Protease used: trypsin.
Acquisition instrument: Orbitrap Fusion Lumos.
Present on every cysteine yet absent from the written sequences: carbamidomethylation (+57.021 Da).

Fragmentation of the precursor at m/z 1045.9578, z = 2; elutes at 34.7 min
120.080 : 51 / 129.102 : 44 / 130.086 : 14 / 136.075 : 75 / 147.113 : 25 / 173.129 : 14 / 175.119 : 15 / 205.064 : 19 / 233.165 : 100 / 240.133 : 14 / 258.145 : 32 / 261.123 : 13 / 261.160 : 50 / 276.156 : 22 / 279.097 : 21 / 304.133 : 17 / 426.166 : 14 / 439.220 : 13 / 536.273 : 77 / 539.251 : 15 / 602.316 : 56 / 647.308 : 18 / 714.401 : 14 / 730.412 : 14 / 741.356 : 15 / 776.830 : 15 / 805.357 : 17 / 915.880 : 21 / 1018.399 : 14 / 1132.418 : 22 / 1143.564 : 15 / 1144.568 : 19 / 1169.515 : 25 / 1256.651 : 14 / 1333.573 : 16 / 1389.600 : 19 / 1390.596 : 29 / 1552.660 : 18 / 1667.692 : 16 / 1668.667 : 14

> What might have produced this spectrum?
1. FLYDYGYSCKEEPYEK (99%)

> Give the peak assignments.
  120.080 Imm-F
  129.102 y1-H2O
  130.086 y1-NH3
  136.075 Imm-Y
  147.113 y1
  233.165 a2
  258.145 y2-H2O
  261.123 int. PY
  261.160 b2
  276.156 y2
  279.097 int. YD
  439.220 y3
  536.273 y4
  539.251 b4
  647.308 y5-H2O
  776.830 y12++
  915.880 y14++
  1169.515 y9
  1389.600 y11
  1390.596 y11 isotope
  1552.660 y12
  1667.692 y13
Probably mixed in: M[Oxidation]GVTQSTILSYYKPTQEK/2 at m/z 1045.53, with b2 205.064, b3 304.133, y5 602.316, y6 730.412, y9 1143.564, y10 1256.651